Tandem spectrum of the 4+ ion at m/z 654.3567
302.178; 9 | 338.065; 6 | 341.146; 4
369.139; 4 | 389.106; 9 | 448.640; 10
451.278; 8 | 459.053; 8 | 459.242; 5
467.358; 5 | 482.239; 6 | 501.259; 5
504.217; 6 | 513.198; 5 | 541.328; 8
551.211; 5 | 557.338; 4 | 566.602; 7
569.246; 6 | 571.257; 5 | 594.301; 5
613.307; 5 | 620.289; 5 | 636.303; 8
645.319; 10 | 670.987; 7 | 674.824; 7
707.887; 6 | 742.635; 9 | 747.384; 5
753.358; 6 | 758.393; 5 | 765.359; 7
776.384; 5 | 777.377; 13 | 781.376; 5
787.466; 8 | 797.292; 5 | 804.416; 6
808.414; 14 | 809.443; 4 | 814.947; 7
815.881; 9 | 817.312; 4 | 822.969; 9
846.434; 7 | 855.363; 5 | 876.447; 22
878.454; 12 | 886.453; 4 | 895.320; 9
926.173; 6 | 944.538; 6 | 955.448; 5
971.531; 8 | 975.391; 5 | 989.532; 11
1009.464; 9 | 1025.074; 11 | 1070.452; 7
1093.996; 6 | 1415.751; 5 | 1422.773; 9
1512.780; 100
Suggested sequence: GKDLSM(diox)IVLLPNEIDGLQKLEEK [tentative, 40%]
Precursor neutral mass: 2613.398 Da
Peak labels: 341.146 -> internal PNE, 501.259 -> b5, 777.377 -> b7, 876.447 -> b8, 944.538 -> y8, 971.531 -> b9-H2O, 989.532 -> b9, 1415.751 -> y12, 1512.780 -> y13

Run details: The analysed material came from Homo sapiens. Conditions of this sample: material: esophageal biopsy. Protein cleavage by trypsin. Analysis was carried out on timsTOF Pro 2.